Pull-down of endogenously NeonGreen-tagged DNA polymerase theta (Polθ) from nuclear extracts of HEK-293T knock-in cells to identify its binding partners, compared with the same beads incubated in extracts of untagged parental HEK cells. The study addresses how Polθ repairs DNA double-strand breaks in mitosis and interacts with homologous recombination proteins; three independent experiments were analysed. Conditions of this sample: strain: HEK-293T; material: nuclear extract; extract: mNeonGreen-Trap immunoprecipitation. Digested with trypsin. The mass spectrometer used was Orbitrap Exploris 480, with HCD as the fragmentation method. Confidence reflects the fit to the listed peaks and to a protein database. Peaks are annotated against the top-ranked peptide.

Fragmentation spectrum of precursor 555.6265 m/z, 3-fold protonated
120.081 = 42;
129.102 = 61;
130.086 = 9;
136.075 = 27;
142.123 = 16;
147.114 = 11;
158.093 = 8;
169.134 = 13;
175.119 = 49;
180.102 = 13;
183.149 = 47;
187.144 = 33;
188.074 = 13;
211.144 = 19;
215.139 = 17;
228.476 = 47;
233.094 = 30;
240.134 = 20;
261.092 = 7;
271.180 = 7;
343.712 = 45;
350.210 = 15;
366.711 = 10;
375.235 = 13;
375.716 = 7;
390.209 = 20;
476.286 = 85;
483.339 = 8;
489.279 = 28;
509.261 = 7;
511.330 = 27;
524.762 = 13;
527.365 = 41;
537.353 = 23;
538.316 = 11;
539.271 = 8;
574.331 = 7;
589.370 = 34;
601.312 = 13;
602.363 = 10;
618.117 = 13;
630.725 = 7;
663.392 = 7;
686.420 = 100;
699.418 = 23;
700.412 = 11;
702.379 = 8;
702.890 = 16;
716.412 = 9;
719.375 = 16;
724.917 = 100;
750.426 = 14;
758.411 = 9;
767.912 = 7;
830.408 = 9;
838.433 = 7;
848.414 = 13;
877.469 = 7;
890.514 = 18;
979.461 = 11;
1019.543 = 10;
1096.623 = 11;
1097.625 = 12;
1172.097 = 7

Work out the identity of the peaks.
120.081 [imm F] | 158.093 [y1-17] | 175.119 [y1] | 233.094 [a2] | 261.092 [b2] | 271.180 [y2-17] | 343.712 [y6^2] | 375.235 [y3] | 476.286 [y4] | 574.331 [y10^2] | 589.370 [y5] | 686.420 [y6] | 702.890 [y12^2] | 758.411 [y13-18^2] | 890.514 [y8] | 979.461 [b8] | 1019.543 [y9]

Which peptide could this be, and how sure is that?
{"MEKEKEGFPITSLR": 0.99}
Likely also present: LTPVRPAAASPIVSGAR, charge 3, m/z 554.99; its peaks: 215.139 [b2] | 390.209 [y4] | 489.279 [y5] | 602.363 [y6] | 699.418 [y7]